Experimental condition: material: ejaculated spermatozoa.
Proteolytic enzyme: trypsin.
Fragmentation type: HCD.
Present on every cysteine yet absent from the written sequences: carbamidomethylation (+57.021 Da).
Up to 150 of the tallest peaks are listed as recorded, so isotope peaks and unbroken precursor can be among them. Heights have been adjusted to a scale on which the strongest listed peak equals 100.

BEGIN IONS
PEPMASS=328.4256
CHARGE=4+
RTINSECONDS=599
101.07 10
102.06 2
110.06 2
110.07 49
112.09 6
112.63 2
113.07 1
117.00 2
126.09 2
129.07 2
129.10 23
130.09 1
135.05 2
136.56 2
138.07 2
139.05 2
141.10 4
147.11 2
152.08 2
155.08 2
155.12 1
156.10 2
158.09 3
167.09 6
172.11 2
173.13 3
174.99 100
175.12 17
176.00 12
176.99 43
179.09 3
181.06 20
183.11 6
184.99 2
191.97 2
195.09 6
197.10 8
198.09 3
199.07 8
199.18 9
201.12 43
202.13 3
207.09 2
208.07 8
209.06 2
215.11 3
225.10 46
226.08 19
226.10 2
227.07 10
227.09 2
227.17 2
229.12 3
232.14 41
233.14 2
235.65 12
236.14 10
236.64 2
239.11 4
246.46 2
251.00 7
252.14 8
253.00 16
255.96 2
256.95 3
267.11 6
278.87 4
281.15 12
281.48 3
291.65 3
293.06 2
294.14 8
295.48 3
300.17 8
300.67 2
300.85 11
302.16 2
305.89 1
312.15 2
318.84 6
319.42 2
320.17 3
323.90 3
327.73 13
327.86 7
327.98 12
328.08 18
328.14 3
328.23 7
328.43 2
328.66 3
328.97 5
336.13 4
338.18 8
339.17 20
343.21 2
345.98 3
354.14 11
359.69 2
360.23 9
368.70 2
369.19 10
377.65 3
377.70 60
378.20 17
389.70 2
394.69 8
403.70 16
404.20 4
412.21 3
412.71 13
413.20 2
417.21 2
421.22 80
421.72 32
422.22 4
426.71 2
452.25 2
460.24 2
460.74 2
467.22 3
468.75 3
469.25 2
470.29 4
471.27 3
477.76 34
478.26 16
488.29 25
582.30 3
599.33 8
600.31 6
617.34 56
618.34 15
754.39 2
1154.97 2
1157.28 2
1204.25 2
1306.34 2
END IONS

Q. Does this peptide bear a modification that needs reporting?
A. No, there is none to report.

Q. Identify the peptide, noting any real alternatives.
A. QDLLSHEQKGR
Reliability: 0.99

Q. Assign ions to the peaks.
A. y7^2+ = 421.22 | y6^2+ = 377.70 | y5 = 617.34 | Imm-H = 110.07 | internal SH = 225.10 | internal LS = 201.12 | y2 = 232.14 | y8^2+ = 477.76 | y7^2+ M+1 = 421.72 | y4 = 488.29 | b3-18 = 339.17 | b2-18 = 226.08 | y6^2+ M+1 = 378.20 | y1 = 175.12 | y8^2+ M+1 = 478.26 | y5 M+1 = 618.34 | y7-17^2+ = 412.71 | y7^3+ = 281.15 | internal SHE = 354.14 | y4-17^2+ = 236.14 | y6-17^2+ = 369.19 | a1 = 101.07 | b2-17 = 227.07 | y3 = 360.23 | internal LL-28 = 199.18 | y5-18^2+ = 300.17 | internal SH-28 = 197.10 | internal LSH = 338.18 | y5-18 = 599.33 | y6^3+ = 252.14 | internal LS-18 = 183.11 | y5-17 = 600.31 | y8^3+ = 318.84 | internal HE = 267.11 | Imm-R-17 = 112.09 | y7^2+ M+2 = 422.22 | internal HE-28 = 239.11 | internal SHE-18 = 336.13 | y2-17 = 215.11 | y8-18^2+ = 468.75 | b8-18^2+ = 467.22 | internal LS-28 = 173.13 | y7-18^2+ = 412.21 | internal LS M+1 = 202.13 | internal DL = 229.12 | y4-17 = 471.27 | y1-17 = 158.09 | y7^3+ M+1 = 281.48 | internal LSH-18 = 320.17 | y6-18^2+ = 368.70 | y6 = 754.39 | y8-17^2+ = 469.25 | internal SH M+1 = 226.10 | Imm-E = 102.06 | b2-18 M+1 = 227.09 | y3-17^2+ = 172.11 | y2 M+1 = 233.14 | b4-18 = 452.25 | internal LL = 227.17 | y3-17 = 343.21 | y5-18^2+ M+1 = 300.67 | internal SH-18 = 207.09 | precursor^4+ = 328.43

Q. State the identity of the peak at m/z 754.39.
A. At m/z 754.39 the ion is y6, which denotes the last 6 residues (HEQKGR), charge 1+.

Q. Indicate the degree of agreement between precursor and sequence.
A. That is an error of -0.4 ppm, since the calculated m/z is 328.4257.

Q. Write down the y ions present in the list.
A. y1, y2, y3, y4, y5, y6, y7 and y8.

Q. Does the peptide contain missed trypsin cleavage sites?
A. The sequence shows 1: after K9.